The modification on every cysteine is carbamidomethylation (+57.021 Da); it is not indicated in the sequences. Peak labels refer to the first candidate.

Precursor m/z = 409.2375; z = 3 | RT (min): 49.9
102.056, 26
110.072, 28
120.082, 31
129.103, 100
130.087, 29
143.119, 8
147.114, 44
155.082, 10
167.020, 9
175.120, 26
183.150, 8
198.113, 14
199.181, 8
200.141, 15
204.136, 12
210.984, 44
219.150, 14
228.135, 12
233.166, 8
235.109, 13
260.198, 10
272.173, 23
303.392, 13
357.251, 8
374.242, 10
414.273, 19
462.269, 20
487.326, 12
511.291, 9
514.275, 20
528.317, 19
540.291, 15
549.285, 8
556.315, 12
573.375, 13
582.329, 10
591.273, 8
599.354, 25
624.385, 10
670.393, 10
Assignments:
y1	147.114
y2	260.198
y3	357.251
y4	414.273
y5	528.317
y6	599.354
y7	670.393
b2	200.141
b5	556.315
y1-H2O	129.103
y1-NH3	130.087
y5-NH3	511.291
y6-NH3	582.329
E immonium	102.056
Assignment: AKVQEAANGPLK
Confidence: 0.99
Other candidates: nothing close
Molecular formula: C53H92N16O17; Calculated mass: 1224.6826 Da; Mass error: +6.5 ppm; Intensity explained: 46%; Species: Drosophila melanogaster; Observed mass: 1224.691 Da; Stretches of unproven order: A1-K2, V3-E5

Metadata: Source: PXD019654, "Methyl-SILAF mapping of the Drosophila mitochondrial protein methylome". Organism of origin: Drosophila melanogaster. Peptides were produced with trypsin as the protease. The method of fragmentation was HCD.